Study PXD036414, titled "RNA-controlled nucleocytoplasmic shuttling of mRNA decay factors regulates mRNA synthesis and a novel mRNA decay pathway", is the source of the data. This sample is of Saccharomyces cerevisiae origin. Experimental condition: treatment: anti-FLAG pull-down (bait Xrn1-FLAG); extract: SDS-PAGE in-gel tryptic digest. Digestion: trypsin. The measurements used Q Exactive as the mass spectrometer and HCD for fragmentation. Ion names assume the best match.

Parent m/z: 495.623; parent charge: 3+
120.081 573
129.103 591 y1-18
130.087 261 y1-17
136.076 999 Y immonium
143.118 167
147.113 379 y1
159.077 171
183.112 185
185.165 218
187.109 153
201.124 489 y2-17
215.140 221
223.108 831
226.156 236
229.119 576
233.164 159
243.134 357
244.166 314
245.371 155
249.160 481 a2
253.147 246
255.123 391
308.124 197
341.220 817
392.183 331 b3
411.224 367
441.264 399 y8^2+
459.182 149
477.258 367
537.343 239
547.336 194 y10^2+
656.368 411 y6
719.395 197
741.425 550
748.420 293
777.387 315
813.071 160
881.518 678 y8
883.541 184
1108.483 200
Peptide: LYDLVPKPNINAK [90%]
Modifications: none
Formula: C69H113N17O19
Monoisotopic mass: 1483.8399 Da
Matched intensity: 37%
Backbone bonds with an ion: 4 of 12
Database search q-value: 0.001
Precursor neutral mass: 1483.847 Da
Order taken from the database: L1-D3, L4-V5, P6-K7, P8-A12
Likely co-fragmented peptide: SYGFPVPPK [z=2] - 244.166 = y2, 308.124 = b3, 341.220 = y3, 537.343 = y5, 741.425 = y7